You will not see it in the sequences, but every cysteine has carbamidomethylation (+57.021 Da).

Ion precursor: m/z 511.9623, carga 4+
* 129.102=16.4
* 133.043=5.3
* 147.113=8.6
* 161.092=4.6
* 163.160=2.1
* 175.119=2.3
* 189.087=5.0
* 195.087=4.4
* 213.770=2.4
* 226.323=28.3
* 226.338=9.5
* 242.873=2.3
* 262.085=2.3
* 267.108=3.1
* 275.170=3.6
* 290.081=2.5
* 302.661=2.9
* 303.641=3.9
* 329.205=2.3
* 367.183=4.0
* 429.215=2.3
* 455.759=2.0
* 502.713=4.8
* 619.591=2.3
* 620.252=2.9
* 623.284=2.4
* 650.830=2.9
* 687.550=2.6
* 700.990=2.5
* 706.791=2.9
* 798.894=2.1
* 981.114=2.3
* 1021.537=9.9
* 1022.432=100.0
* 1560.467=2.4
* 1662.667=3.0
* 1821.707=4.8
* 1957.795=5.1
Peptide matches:
#1 STGHGGHCTNCRDNTDGAK, probable
Modifications: only the fixed ones
Molecular formula: C76H121N31O32S2
Bonds covered: 5 of 18
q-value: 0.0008
From protein: Laminin subunit gamma-1 (Lamc1, F1MAA7)
Protein's organism: Rattus norvegicus
Observed mass: 2043.820 Da
Order not shown by the fragments: G3-H4, G5-D16, G17-A18
Labelled peaks:
* 129.102=16.4 y1-H2O
* 133.043=5.3 Imm-C(cam)
* 147.113=8.6 y1
* 161.092=4.6 a2
* 163.160=2.1 ?
* 175.119=2.3 ?
* 189.087=5.0 b2
* 195.087=4.4 ?
* 213.770=2.4 ?
* 226.323=28.3 ?
* 226.338=9.5 ?
* 242.873=2.3 ?
* 262.085=2.3 ?
* 267.108=3.1 ?
* 275.170=3.6 y3
* 290.081=2.5 ?
* 302.661=2.9 ?
* 303.641=3.9 ?
* 329.205=2.3 ?
* 367.183=4.0 ?
* 429.215=2.3 ?
* 455.759=2.0 ?
* 502.713=4.8 ?
* 619.591=2.3 y17+++
* 620.252=2.9 ?
* 623.284=2.4 ?
* 650.830=2.9 ?
* 687.550=2.6 ?
* 700.990=2.5 ?
* 706.791=2.9 ?
* 798.894=2.1 ?
* 981.114=2.3 ?
* 1021.537=9.9 ?
* 1022.432=100.0 ?
* 1560.467=2.4 ?
* 1662.667=3.0 y15
* 1821.707=4.8 ?
* 1957.795=5.1 y18

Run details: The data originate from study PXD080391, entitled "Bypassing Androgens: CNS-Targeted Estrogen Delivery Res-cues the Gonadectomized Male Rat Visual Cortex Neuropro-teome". The sample was obtained from Rattus norvegicus. Experimental condition: strain: Brown Norway; material: visual cortex; treatment: orchiectomy. Peptides were produced with trypsin as the protease. The spectra were recorded on Orbitrap Exploris 480.